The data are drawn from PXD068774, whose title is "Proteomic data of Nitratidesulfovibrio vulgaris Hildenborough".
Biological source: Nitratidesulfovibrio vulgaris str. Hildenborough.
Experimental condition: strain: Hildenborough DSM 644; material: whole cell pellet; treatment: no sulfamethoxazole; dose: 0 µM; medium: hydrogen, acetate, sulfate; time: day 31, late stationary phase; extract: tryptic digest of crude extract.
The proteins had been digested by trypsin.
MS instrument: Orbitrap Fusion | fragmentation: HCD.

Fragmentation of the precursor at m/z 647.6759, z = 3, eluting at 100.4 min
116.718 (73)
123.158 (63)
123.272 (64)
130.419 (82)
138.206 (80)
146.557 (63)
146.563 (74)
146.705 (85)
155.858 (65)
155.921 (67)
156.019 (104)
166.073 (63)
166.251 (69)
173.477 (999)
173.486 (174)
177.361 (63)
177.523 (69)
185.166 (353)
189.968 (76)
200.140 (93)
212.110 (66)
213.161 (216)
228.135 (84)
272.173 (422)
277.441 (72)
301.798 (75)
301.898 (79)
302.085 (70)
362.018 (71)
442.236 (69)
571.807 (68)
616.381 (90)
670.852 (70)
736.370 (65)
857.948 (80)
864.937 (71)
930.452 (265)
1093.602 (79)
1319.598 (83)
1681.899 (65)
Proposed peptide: LVSDGVDIVLGHIC[+57.0215]SGATK
ID confidence: about even
Precursor neutral mass: 1940.006 Da
Explained peaks:
185.166: a2
213.161: b2
571.807: y11^2
736.370: y7
864.937: y17^2
930.452: y9